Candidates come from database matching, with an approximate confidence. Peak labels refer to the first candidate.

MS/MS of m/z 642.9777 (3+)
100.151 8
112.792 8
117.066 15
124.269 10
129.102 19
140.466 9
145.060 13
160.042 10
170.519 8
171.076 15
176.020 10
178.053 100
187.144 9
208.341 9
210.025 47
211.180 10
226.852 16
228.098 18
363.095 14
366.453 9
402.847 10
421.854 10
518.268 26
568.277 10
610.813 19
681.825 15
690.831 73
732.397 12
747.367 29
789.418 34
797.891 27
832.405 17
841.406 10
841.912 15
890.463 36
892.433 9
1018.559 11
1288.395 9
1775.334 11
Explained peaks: 518.27 y4; 732.40 y6; 789.42 y7; 890.46 y8; 1018.56 y9; 610.81 y11(2+); 690.83 y12(2+); 747.37 y13(2+); 797.89 y14(2+); 841.41 y15(2+); 145.06 b2; 681.83 y12-18(2+); 832.41 y15-18(2+); 228.10 b3-18; 117.07 a2; 363.10 internal-C[+57.0215]SD; 841.91 y15(2+) 13C
Putative peptide: GSTSTIC[+57.0215]SDKTGTLTQNR
Confidence: 99%
Alternatives: none found
Modifications: carbamidomethylation on C7
Chemical formula: C75H131N25O32S
Calculated mass: 1925.9113 Da
Precursor error: +0.0 ppm
Bonds covered: 11 of 17
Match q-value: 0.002
Measured neutral mass: 1925.911 Da
Specificity: one end was not made by the enzyme
Order not shown by the fragments: G1-S2, S8-D9, T13-L14, T15-R18

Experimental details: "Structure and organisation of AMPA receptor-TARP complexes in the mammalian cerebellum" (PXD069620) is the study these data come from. Origin (species): Sus scrofa domesticus. Synaptosomes were solubilised in digitonin or LMNG, with optional anti-GluA2 pre-depletion, then GluA4 complexes were purified by nanobody. Eluates were reduced, alkylated and trypsin-digested, then desalted on stage tips. Nano-LC C18 Q Exactive Plus DDA top15; MaxQuant LFQ/iBAQ. Conditions of this sample: material: cerebellar synaptosome AMPA receptor complexes; treatment: GluA4 nanobody (Nb74) pull-down. The digesting enzyme was trypsin. The instrument was Q Exactive Plus, and the fragmentation method was HCD.